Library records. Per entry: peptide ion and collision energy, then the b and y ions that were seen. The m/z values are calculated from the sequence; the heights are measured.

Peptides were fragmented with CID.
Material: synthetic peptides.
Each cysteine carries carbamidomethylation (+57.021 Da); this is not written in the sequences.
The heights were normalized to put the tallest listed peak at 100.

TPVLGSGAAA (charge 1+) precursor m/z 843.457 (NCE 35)
298.176 2 b3+
411.260 7 b4+
433.204 6 y6+
468.282 5 b5+
546.288 21 y7+
555.314 9 b6+
612.335 6 b7+
645.357 5 y8+
683.372 61 b8+
742.409 2 y9+
754.409 100 b9+

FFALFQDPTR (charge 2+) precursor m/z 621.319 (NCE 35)
295.144 32 b2+
366.181 48 b3+
373.219 35 y3+
382.190 3 y6++
474.251 9 y8++
479.265 25 b4+
488.246 28 y4+
547.785 3 y9++
616.305 3 y5+
626.334 2 b5+
754.392 15 b6+
763.373 100 y6+
869.419 13 b7+
876.457 38 y7+
947.495 71 y8+
1067.520 2 b9+

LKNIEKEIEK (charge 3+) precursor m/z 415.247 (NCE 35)
147.113 15 y1+
195.123 1 y3++
242.186 13 b2+
259.645 1 y4++
276.155 6 y2+
299.682 4 b5++
323.692 18 y5++
356.229 8 b3+
363.729 3 b6++
388.213 6 y6++
389.239 13 y3+
428.250 7 b7++
444.755 8 y7++
469.313 6 b4+
484.792 13 b8++
501.777 100 y8++
518.282 24 y4+
549.314 25 b9++
565.824 81 y9++
598.356 12 b5+
646.377 19 y5+
726.451 4 b6+
775.420 9 y6+
855.493 1 b7+
888.504 2 y7+
968.578 1 b8+
1002.547 2 y8+

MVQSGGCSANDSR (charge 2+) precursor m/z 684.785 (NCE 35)
231.116 5 b2+
262.151 19 y2+
359.175 17 b3+
377.178 7 y3+
446.207 10 b4+
491.221 19 y4+
503.228 5 b5+
505.701 1 y10++
562.258 20 y5+
569.731 100 y11++
619.265 8 y12++
649.290 33 y6+
720.280 8 b7+
807.312 4 b8+
809.321 18 y7+
866.342 35 y8+
878.349 9 b9+
923.364 45 y9+
992.392 8 b10+
1010.396 81 y10+
1107.419 19 b11+
1138.454 17 y11+
1194.451 3 b12+

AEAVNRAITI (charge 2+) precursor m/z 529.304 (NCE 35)
201.087 4 b2+
233.150 54 y2+
272.124 4 b3+
346.234 4 y3+
371.193 4 b4+
413.233 5 b8++
417.271 2 y4+
429.264 3 y8++
463.756 51 b9++
485.235 1 b5+
573.372 2 y5+
641.337 4 b6+
687.415 10 y6+
712.374 9 b7+
786.483 4 y7+
825.458 100 b8+
857.520 9 y8+
926.505 8 b9+

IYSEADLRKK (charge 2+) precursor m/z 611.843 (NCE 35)
275.208 4 y2+
277.155 23 b2+
364.187 9 b3+
365.732 6 y6++
430.253 7 y7++
431.309 10 y3+
473.769 99 y8++
474.743 9 b8++
493.229 4 b4+
538.790 10 b9++
544.393 75 y4+
555.301 79 y9++
564.266 3 b5+
659.420 26 y5+
679.293 18 b6+
730.457 41 y6+
792.377 2 b7+
859.500 21 y7+
946.532 100 y8+
948.479 17 b8+
1076.573 39 b9+
1109.595 5 y9+

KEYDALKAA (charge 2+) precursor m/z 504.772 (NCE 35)
161.092 14 y2+
258.145 6 b2+
289.187 22 y3+
402.271 9 y4+
421.208 6 b3+
424.729 8 b7++
440.724 2 y8++
460.248 92 b8++
473.308 34 y5+
536.235 33 b4+
588.335 9 y6+
607.272 9 b5+
720.356 100 b6+
751.398 39 y7+
848.451 68 b7+
880.441 53 y8+

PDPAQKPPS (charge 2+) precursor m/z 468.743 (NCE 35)
203.103 2 y2+
213.087 22 b2+
300.155 9 y3+
310.140 2 b3+
362.703 100 y7++
381.177 3 b4+
416.222 3 b8++
420.217 7 y8++
428.250 7 y4+
509.235 4 b5+
556.309 6 y5+
627.346 2 y6+
637.330 7 b6+
724.399 52 y7+
734.383 2 b7+
839.426 3 y8+

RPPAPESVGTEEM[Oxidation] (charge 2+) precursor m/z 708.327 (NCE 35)
254.161 8 b2+
295.096 16 y2+
417.727 1 b8++
422.251 49 b4+
424.138 4 y3+
446.238 1 b9++
519.304 2 b5+
525.186 11 y4+
561.283 10 b11++
582.208 38 y5+
625.804 24 b12++
648.346 34 b6+
681.276 38 y6+
735.378 19 b7+
768.308 21 y7+
834.447 100 b8+
891.468 17 b9+
897.351 2 y8+
992.516 35 b10+
994.403 65 y9+
1065.440 1 y10+
1121.559 63 b11+
1162.493 13 y11+
1250.601 48 b12+
1259.546 2 y12+

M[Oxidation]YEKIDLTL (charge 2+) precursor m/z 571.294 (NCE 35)
233.150 20 y2+
284.625 3 b4++
311.106 8 b2+
341.167 1 b5++
346.234 1 y3+
398.681 1 b6++
440.149 26 b3+
455.223 4 b7++
461.261 3 y4+
497.776 16 y8++
505.747 100 b8++
681.328 6 b5+
702.440 7 y6+
796.355 8 b6+
831.482 9 y7+
909.439 44 b7+
994.546 1 y8+
1010.486 14 b8+